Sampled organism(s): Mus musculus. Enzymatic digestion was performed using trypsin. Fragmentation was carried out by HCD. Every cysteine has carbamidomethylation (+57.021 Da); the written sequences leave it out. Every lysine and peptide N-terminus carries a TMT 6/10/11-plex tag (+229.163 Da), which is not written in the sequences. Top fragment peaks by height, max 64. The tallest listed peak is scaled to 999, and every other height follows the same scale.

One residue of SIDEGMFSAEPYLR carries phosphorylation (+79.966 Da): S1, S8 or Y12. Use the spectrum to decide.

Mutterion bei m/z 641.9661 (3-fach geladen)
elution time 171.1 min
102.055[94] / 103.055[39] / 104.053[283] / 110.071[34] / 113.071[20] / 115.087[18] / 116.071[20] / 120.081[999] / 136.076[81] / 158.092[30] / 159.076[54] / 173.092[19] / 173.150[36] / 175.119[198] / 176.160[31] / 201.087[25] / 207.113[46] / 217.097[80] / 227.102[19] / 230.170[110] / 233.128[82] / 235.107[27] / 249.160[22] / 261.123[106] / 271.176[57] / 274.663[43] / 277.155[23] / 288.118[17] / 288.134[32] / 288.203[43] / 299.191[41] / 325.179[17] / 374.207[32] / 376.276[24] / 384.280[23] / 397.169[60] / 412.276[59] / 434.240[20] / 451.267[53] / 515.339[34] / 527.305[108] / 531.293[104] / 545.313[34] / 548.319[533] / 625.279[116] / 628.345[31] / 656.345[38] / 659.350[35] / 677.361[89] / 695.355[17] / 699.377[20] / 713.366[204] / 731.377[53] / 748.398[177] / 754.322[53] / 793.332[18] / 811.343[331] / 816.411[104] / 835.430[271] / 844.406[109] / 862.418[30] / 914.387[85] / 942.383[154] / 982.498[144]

The signal assigned to b5 at 811.343, y7 at 835.430 and b6 at 942.383 is compatible with S1 and not with S8. For y4 at 548.319, y6 at 748.398 and y7 at 835.430, S1 gives a match and placement on Y12 gives none. Position of the modification: S1. Written out: S(+79.97)IDEGMFSAEPYLR.

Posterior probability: 0.99
Assigned peaks: imm E at 102.055; imm M at 104.053; imm F at 120.081; imm Y at 136.076; y1-NH3 at 158.092; internal-SA at 159.076; internal-AE-CO at 173.092; y1 at 175.119; internal-AE at 201.087; internal-FS-CO at 207.113; internal-FS-H2O at 217.097; internal-EP at 227.102; tag ion at 230.170; internal-PY-CO at 233.128; internal-FS at 235.107; internal-YL-CO at 249.160; internal-PY at 261.123; y2-NH3 at 271.176; y4++ at 274.663; internal-YL at 277.155; internal-SAE at 288.118; y2 at 288.203; internal-PYL at 374.207; b1 at 397.169; b2-H3PO4 at 412.276; y3-NH3 at 434.240; y3 at 451.267; b3-H3PO4 at 527.305; y4-NH3 at 531.293; y4 at 548.319; b3 at 625.279; b4-H3PO4 at 656.345; y5-H2O at 659.350; y5 at 677.361; b5-H3PO4 at 713.366; y6-NH3 at 731.377; y6 at 748.398; b4 at 754.322; b5-H2O at 793.332; b5 at 811.343; y7 at 835.430; b6-H3PO4 at 844.406; a6 at 914.387; b6 at 942.383; y8 at 982.498